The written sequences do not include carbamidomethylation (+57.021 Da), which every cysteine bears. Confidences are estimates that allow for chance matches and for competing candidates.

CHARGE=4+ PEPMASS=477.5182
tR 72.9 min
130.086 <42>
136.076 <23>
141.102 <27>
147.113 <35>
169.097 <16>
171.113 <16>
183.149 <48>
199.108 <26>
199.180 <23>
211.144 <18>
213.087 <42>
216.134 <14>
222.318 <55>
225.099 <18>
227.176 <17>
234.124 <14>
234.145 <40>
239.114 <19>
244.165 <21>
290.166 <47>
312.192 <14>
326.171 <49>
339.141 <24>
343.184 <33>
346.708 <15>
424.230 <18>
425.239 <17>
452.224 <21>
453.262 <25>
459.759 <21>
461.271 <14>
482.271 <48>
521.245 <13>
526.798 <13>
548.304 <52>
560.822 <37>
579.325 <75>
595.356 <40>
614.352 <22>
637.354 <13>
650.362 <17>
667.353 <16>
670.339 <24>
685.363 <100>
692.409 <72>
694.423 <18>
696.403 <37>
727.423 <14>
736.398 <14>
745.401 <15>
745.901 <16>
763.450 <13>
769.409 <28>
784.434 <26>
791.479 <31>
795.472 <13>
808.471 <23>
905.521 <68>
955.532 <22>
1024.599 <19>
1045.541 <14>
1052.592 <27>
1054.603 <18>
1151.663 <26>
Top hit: APIRPDIVNFVHSNISK, 99%
Modified residues: none; Formula: C86H139N25O24; Monoisotopic mass: 1906.0425 Da; Error: +0.6 ppm; Explained intensity: 44%; Species: Cajanus cajan; Observed mass: 1906.044 Da; Order taken from the database: I3-D6, N9-F10, N14-I15
Peak labels:
| m/z | ion |
|---|---|
| 130.09 | y1-NH3 |
| 141.10 | a2 |
| 147.11 | y1 |
| 169.10 | b2 |
| 216.13 | y2-H2O |
| 234.15 | y2 |
| 326.17 | PDI internal |
| 339.14 | HSN internal |
| 343.18 | y6²⁺ |
| 425.24 | PDIV internal |
| 452.22 | HSNI internal |
| 459.76 | y16⁴⁺ |
| 461.27 | y4 |
| 482.27 | IRPD internal |
| 548.30 | y5 |
| 579.33 | PIRPD internal |
| 650.36 | b6 |
| 667.35 | y6-H2O |
| 685.36 | y6 |
| 692.41 | PIRPDI internal |
| 763.45 | b7 |
| 784.43 | y7 |
| 1045.54 | y9 |

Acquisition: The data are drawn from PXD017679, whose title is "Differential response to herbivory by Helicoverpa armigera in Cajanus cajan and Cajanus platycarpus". Organism of origin: Cajanus cajan. Recorded for this sample: material: leaf. The protease here was trypsin. Instrument = Q Exactive HF.